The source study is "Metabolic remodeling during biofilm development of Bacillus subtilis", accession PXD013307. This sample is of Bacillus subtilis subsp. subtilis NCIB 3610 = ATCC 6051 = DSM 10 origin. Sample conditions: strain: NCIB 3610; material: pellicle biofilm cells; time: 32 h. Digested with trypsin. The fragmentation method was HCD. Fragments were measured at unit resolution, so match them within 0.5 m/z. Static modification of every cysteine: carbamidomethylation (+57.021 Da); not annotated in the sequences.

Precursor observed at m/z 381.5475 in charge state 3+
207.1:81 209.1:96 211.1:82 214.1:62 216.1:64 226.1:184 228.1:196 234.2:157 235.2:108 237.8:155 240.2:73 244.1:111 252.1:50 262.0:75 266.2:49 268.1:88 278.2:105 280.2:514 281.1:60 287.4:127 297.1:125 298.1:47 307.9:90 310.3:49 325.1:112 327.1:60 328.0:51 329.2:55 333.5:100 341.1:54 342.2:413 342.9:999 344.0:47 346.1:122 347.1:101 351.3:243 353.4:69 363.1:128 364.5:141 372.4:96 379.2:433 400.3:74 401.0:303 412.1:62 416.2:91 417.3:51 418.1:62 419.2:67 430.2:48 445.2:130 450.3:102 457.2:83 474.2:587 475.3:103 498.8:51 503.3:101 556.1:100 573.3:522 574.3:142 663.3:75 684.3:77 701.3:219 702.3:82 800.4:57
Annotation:
209.1: y3++
474.2: y4
237.8: y4++
573.3: y5
287.4: y5++
701.3: y6
351.3: y6++
800.4: y7
401.0: y7++
450.3: y8++
244.1: b2
457.2: y4-NH3
684.3: y6-NH3
325.1: b3-H2O
216.1: a2
475.3: y4 13C
574.3: y5 13C
702.3: y6 13C
Candidate peptides:
1. ENVVQVGNRK, confident, 99%
Calculated monoisotopic mass: 1141.6204 Da; Mass error: +0.3 ppm; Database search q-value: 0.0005; Taxon: Bacillus subtilis; Measured neutral mass: 1141.621 Da; Order not fixed by the main ion series: E1-N2, N8-K10